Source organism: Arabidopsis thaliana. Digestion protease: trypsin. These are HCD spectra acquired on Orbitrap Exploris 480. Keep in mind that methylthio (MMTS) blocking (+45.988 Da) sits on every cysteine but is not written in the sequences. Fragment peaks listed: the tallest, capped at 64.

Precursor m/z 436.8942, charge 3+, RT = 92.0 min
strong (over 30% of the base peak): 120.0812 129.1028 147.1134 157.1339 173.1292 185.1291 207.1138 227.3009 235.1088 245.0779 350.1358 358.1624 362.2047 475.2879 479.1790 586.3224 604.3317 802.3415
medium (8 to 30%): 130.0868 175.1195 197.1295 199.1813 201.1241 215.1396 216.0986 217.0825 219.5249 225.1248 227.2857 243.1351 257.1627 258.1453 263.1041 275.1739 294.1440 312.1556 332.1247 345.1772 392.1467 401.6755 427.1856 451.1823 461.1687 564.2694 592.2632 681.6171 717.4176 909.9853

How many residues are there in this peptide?
Residues: 11.

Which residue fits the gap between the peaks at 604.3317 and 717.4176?
With a residue mass of 113.0841, leucine or isoleucine (L/I) matches the gap of 113.0859.

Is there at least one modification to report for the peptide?
No, none to report.

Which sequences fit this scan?
1) SFDELLELSQK: secure, 99%

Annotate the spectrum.
604.3317 y_5, 362.2047 y_3, 245.0779 int(DE), 350.1358 b_3, 207.1138 a_2, 475.2879 y_4, 479.1790 b_4, 129.1028 y_1-H2O, 586.3224 y_5-H2O, 235.1088 b_2, 120.0812 F immonium, 358.1624 int(DEL), 147.1134 y_1, 173.1292 int(LS-CO), 243.1351 int(EL), 461.1687 b_4-H2O, 215.1396 int(EL-CO), 216.0986 int(SQ), 717.4176 y_6, 263.1041 int(FD), 564.2694 a_5, 592.2632 b_5, 130.0868 y_1-NH3, 217.0825 int(DE-CO), 392.1467 int(FDE), 451.1823 a_4, 258.1453 y_2-NH3, 275.1739 y_2, 201.1241 int(LS), 257.1627 y_2-H2O, 225.1248 int(EL-H2O), 345.1772 y_3-NH3, 332.1247 b_3-H2O